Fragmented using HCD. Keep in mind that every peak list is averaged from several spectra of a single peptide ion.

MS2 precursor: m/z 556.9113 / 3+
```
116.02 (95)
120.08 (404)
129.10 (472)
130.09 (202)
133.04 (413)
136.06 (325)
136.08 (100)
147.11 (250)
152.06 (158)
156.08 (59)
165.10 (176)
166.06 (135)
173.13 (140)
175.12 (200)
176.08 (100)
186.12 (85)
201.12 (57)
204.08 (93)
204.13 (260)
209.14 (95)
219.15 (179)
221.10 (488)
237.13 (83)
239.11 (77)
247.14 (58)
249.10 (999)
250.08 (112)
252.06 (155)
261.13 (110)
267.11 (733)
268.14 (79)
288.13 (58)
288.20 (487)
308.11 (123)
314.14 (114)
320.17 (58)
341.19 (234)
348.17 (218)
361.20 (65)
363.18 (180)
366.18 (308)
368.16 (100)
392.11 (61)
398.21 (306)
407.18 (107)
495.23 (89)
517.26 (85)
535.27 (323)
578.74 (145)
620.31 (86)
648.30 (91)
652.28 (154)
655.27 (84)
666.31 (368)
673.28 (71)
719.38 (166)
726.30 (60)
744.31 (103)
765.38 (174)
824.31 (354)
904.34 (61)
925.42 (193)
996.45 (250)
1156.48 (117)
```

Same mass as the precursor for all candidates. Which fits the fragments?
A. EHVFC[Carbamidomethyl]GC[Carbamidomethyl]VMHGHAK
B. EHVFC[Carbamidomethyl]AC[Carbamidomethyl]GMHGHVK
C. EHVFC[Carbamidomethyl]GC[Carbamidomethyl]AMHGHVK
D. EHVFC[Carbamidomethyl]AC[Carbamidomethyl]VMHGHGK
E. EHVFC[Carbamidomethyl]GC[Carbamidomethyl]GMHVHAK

D, peptide EHVFC[Carbamidomethyl]AC[Carbamidomethyl]VMHGHGK. Number of matched b and y ions: 9 for A, 12 for B, 8 for C, 18 for D and 9 for E.

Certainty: 99%
Ions assigned: [(147.11, "y1"), (204.13, "y2"), (341.19, "y3"), (398.21, "y4"), (535.27, "y5"), (268.14, "y5++"), (666.31, "y6"), (765.38, "y7"), (925.42, "y8"), (996.45, "y9"), (1156.48, "y10"), (578.74, "y10++"), (652.28, "y11++"), (267.11, "b2"), (366.18, "b3"), (673.28, "b5"), (744.31, "b6"), (904.34, "b7"), (129.10, "y1-H2O"), (130.09, "y1-NH3"), (186.12, "y2-H2O"), (249.10, "b2-H2O"), (348.17, "b3-H2O"), (495.23, "b4-H2O"), (655.27, "b5-H2O"), (726.30, "b6-H2O"), (239.11, "a2"), (209.14, "int. HV-CO"), (219.15, "int. VF-CO"), (237.13, "int. HV"), (247.14, "int. VF"), (308.11, "int. FC[Carbamidomethyl]"), (392.11, "int. C[Carbamidomethyl]AC[Carbamidomethyl]"), (407.18, "int. VFC[Carbamidomethyl]"), (120.08, "imm. F"), (133.04, "imm. C(cam)")]